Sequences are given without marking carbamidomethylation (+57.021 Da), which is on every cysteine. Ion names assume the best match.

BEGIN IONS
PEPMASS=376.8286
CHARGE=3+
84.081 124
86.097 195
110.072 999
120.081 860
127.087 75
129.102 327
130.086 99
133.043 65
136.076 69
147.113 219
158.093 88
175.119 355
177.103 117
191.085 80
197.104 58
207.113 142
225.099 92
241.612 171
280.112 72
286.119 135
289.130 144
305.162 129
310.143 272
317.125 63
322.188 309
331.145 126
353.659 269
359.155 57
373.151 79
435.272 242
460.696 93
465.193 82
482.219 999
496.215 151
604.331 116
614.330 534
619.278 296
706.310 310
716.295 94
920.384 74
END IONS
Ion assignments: y1 +R at 175.119, y2 +F at 322.188, y3 +C at 482.219, y3²⁺ at 241.612, y4 +H at 619.278, y4²⁺ at 310.143, y5 +S at 706.310, y5²⁺ at 353.659, y1-NH3 at 158.093, y2-NH3 at 305.162, y3-NH3 at 465.193, a2 at 191.085, int SH-CO at 197.104, int SH at 225.099, imm(H) at 110.072, imm(F) at 120.081, imm(C(cam)) at 133.043
Candidates: {"M(ox)AGFSHCFR": "near certain, 99%"}
PTMs: oxidation on M1
Calculated mass: 1127.4641 Da
Precursor mass error: -0.1 ppm
Cleavages seen: 5 of 8

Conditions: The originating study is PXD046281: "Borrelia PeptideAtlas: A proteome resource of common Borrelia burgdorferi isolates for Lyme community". Sample: Borreliella burgdorferi. Sample conditions: run type: fraction series; strain: B31-5A4; extract: total proteome, high pH reversed-phase fractionation; fraction: fraction 10.